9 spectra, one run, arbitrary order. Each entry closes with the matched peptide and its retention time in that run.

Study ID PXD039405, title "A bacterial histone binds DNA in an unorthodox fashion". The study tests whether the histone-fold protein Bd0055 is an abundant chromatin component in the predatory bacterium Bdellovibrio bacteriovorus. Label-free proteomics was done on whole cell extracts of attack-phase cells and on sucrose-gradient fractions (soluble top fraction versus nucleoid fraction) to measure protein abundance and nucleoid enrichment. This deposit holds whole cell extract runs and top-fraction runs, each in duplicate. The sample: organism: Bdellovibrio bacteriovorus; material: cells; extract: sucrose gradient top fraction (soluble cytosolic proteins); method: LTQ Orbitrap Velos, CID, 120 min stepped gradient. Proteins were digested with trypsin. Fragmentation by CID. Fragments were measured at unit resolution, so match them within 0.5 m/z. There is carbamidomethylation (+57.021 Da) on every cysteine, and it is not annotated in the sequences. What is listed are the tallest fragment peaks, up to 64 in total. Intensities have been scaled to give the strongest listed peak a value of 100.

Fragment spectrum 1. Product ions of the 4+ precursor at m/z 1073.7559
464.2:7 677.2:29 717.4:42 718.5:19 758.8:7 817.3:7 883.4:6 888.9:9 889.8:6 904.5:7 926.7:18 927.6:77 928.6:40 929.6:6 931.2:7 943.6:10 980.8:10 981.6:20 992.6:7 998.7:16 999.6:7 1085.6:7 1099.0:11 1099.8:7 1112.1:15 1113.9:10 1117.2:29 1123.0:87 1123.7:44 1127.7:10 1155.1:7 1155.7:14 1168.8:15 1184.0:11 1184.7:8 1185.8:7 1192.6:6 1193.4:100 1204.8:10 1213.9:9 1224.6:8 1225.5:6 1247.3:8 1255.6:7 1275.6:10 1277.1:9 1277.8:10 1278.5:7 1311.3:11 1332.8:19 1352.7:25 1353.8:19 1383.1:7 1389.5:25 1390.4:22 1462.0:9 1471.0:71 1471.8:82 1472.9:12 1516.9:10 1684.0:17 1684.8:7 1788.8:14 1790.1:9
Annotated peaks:
464.2 → y4
717.4 → y7 +PGV
927.6 → y9 +PI
998.7 → y10 +A
1127.7 → y11 +E
1184.7 → y12 +G
1255.6 → y13 +A
1352.7 → y14 +P
677.2 → y14^2
1085.6 → y21^2
1224.6 → b20^2
1275.6 → b21^2 +T
1332.8 → b22^2 +D
888.9 → b22^3
1389.5 → b23^2 +I
926.7 → b23^3
1471.0 → b24^2 +Y
980.8 → b24^3
1099.0 → b28^3
1123.0 → b29^3 +A
1788.8 → b31^2 +PI
1192.6 → b31^3
1277.1 → b34^3 +PGV
981.6 → y10-NH3
718.5 → y7 13C
928.6 → y9 13C
999.6 → y10 13C
1185.8 → y12 13C
1353.8 → y14 13C
Likeliest peptide: TQHCWHDFTTAFM[Oxidation]EADQVLLTDIYPAGEAPIPGVTSEK
Match confidence: confident
Retention time: 133.6 min

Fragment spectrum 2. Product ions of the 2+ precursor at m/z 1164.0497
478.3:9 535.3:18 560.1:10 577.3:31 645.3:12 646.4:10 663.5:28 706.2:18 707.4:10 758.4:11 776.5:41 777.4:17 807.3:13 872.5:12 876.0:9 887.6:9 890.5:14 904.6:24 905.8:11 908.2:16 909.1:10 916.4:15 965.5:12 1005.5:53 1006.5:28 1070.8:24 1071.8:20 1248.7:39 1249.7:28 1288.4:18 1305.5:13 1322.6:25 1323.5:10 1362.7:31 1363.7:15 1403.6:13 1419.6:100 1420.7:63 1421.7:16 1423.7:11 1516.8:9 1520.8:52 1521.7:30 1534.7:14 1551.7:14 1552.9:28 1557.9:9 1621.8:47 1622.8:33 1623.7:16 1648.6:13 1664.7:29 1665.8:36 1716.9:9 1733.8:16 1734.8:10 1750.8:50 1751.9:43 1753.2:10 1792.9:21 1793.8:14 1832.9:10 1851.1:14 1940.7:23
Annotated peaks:
535.3 → y4
663.5 → y5 +Q
776.5 → y6 +L
904.6 → y7 +Q
1005.5 → y8 +T
1248.7 → y10 +NE
1362.7 → y11 +N
1419.6 → y12 +G
1520.8 → y13 +T
1621.8 → y14 +T
1750.8 → y15 +E
876.0 → y15^2
478.3 → b4
577.3 → b5 +V
706.2 → b6 +E
807.3 → b7 +T
908.2 → b8 +T
965.5 → b9 +G
1322.6 → b12 +NNE
1423.7 → b13 +T
1551.7 → b14 +Q
1664.7 → b15 +L
1792.9 → b16 +Q
645.3 → y5-H2O
758.4 → y6-H2O
887.6 → y7-NH3
1733.8 → y15-NH3
1832.9 → y16-NH3
560.1 → b5-NH3
890.5 → b8-H2O
1305.5 → b12-NH3
1534.7 → b14-NH3
777.4 → y6 13C
909.1 → b8 13C
1006.5 → y8 13C
1249.7 → y10 13C
1323.5 → b12 13C
1363.7 → y11 13C
1420.7 → y12 13C
1521.7 → y13 13C
1622.8 → y14 13C
1665.8 → b15 13C
1734.8 → y15-NH3 13C
1751.9 → y15 13C
1793.8 → b16 13C
Likeliest peptide: ADYQVETTGNNETQLQM[Oxidation]IQK
Match confidence: confident
Retention time: 85.5 min

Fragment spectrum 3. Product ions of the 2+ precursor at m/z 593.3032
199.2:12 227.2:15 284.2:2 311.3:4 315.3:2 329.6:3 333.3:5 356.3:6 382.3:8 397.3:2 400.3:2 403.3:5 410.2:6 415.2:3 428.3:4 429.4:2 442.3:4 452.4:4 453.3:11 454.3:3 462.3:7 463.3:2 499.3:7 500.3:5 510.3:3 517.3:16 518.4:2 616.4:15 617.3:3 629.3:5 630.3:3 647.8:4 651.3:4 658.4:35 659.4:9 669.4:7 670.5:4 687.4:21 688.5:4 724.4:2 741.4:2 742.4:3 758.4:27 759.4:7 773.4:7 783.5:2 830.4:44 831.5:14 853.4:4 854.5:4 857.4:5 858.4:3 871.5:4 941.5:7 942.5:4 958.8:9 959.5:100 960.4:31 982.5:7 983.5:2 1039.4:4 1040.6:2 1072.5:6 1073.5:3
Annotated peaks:
333.3 → y3 +GEK
462.3 → y4 +E
658.4 → y6 +PV
773.4 → y7 +D
830.4 → y8 +G
959.5 → y9 +E
1072.5 → y10 +L
227.2 → b2 +IL
356.3 → b3 +E
724.4 → b7
853.4 → b8 +E
315.3 → y3-H2O
941.5 → y9-H2O
510.3 → b5-H2O
199.2 → a2
463.3 → y4 13C
659.4 → y6 13C
831.5 → y8 13C
960.4 → y9 13C
1073.5 → y10 13C
Likeliest peptide: ILEGDPVEGEK
Match confidence: confident
Retention time: 64.7 min

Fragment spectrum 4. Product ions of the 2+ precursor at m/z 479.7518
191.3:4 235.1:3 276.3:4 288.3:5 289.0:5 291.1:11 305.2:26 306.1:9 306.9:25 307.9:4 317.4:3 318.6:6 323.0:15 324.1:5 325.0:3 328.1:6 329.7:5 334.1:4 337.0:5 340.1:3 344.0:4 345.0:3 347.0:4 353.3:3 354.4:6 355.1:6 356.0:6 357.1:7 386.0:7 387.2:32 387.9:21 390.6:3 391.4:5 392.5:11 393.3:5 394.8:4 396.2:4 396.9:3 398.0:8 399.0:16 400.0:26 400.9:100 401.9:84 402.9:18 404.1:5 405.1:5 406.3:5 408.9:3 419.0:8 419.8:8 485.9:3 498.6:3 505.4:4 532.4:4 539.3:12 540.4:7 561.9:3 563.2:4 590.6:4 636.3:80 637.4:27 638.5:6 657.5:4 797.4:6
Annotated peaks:
539.3 → y4
636.3 → y5 +P
387.2 → y6^2 +H
323.0 → b3 +NAH
392.5 → b7^2
305.2 → b3-H2O
637.4 → y5 13C
Likeliest peptide: NAHPHQVR
Match confidence: fairly confident
Retention time: 18.8 min

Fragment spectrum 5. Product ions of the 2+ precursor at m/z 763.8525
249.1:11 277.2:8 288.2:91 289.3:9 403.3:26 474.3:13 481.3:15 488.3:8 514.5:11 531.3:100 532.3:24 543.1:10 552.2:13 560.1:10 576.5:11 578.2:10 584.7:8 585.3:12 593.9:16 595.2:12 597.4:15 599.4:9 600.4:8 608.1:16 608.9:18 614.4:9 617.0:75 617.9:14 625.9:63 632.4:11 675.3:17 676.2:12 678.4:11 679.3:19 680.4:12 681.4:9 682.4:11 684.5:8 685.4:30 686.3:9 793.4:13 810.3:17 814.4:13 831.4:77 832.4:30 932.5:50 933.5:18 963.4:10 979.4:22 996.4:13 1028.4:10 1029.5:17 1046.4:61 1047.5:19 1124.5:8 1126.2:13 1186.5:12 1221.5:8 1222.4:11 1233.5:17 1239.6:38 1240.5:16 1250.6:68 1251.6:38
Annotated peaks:
288.2 → y2 +LR
403.3 → y3 +D
474.3 → y4 +A
531.3 → y5 +G
831.4 → y8 +NGE
932.5 → y9 +T
1046.4 → y10 +N
597.4 → y11^2 +M[Oxidation]
1250.6 → y12 +G
625.9 → y12^2
277.2 → b2 +IY
481.3 → b4 +GM[Oxidation]
595.2 → b5 +N
810.3 → b7 +TN
996.4 → b9 +GE
1124.5 → b11 +GA
1239.6 → b12 +D
814.4 → y8-NH3
1029.5 → y10-NH3
1233.5 → y12-NH3
617.0 → y12-H2O^2
578.2 → b5-NH3
678.4 → b6-H2O
679.3 → b6-NH3
793.4 → b7-NH3
979.4 → b9-NH3
1221.5 → b12-H2O
1222.4 → b12-NH3
249.1 → a2
532.3 → y5 13C
832.4 → y8 13C
933.5 → y9 13C
1047.5 → y10 13C
1240.5 → b12 13C
1251.6 → y12 13C
Likeliest peptide: IYGM[Oxidation]NTNGEGADLR
Match confidence: confident
Retention time: 62.9 min

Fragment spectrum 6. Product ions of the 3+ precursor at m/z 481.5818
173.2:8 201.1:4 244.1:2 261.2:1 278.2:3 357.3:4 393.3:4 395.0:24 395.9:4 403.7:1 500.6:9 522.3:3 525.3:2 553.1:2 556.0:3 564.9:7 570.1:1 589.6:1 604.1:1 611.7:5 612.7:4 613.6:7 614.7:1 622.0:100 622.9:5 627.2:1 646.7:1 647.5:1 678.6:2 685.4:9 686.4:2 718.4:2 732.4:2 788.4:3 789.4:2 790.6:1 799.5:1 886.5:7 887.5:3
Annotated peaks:
718.4 → y6
395.0 → y7^2 +A
886.5 → y8 +P
500.6 → y9^2 +L
564.9 → y10^2 +E
622.0 → y11^2 +N
201.1 → b2 +SL
556.0 → y10-H2O^2
173.2 → a2
887.5 → y8 13C
Likeliest peptide: SLNELPASM[Oxidation]SHLK
Match confidence: confident
Retention time: 55.4 min

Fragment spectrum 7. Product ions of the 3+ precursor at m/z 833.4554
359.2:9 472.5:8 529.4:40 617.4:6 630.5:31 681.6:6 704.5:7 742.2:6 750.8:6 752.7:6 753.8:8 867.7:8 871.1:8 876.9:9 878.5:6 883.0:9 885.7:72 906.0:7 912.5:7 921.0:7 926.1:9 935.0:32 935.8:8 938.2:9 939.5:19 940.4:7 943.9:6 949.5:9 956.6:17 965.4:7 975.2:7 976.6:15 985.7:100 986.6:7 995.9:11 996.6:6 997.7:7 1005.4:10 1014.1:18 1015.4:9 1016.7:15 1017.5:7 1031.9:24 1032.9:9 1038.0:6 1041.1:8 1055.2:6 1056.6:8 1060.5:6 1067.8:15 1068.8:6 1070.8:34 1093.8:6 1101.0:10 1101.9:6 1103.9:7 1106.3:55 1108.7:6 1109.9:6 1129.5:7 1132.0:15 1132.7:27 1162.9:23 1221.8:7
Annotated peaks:
359.2 → y3 +ALR
472.5 → y4 +L
529.4 → y5 +G
630.5 → y6 +T
885.7 → y9 +GVV
956.6 → y10 +A
1108.7 → b9
1221.8 → b10 +I
935.0 → b17^2
985.7 → b18^2 +T
1014.1 → b19^2 +G
1070.8 → b20^2 +L
1106.3 → b21^2 +A
1162.9 → b22^2 +L
867.7 → y9-H2O
926.1 → b17-H2O^2
976.6 → b18-H2O^2
876.9 → b16-H2O^2 or b16-NH3^2
Likeliest peptide: KFSPEYLDQISSFAGVVTGLALR
Match confidence: fairly confident
Retention time: 135.6 min

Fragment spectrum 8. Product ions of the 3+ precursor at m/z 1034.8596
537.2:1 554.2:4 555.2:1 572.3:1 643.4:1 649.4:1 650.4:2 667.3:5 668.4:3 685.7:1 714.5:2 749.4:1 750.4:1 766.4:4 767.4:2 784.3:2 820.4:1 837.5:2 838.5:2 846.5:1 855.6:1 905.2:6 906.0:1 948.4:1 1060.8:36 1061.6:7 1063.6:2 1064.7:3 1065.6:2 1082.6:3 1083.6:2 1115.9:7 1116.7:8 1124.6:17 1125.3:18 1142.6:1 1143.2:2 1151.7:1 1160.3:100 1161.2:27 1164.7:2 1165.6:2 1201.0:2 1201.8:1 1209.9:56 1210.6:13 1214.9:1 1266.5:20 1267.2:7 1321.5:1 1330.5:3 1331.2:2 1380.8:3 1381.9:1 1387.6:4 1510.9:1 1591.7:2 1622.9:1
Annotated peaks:
1063.6 → y9
1380.8 → y12 +SET
905.2 → y16^2
1060.8 → y19^2 +VPD
1124.6 → y20^2 +Q
1160.3 → y21^2 +A
1209.9 → y22^2 +V
1266.5 → y23^2 +L
1330.5 → y24^2 +Q
1387.6 → y25^2 +N
784.3 → b7
1082.6 → b10 +AQV
554.2 → b5-H2O
667.3 → b6-H2O
766.4 → b7-H2O
1064.7 → b10-H2O
555.2 → b5-H2O 13C
1083.6 → b10 13C
1381.9 → y12 13C
Likeliest peptide: ETVNQLVAQVPDSVIESETFAMAGRPWK
Match confidence: confident
Retention time: 130.6 min

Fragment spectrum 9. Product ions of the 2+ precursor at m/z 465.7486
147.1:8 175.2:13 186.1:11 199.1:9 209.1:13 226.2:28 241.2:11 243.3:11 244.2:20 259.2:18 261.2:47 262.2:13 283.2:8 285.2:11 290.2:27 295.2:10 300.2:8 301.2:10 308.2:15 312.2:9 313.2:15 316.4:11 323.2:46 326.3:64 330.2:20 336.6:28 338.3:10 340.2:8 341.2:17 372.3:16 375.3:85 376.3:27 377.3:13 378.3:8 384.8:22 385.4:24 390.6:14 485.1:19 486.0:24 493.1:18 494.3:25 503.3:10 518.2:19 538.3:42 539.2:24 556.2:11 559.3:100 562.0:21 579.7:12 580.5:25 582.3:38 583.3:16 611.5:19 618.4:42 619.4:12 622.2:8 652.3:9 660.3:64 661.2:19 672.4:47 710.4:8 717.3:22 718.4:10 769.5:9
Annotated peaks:
147.1 → y1 +K
261.2 → y2 +N
375.3 → y3 +N
559.3 → y5 +IA
672.4 → y6 +L
259.2 → b2 +EE
372.3 → b3 +L
556.2 → b5 +IA
244.2 → y2-NH3
241.2 → b2-H2O
538.3 → b5-H2O
652.3 → b6-H2O
376.3 → y3 13C
Likeliest peptide: EELIANNK
Match confidence: confident
Retention time: 38.7 min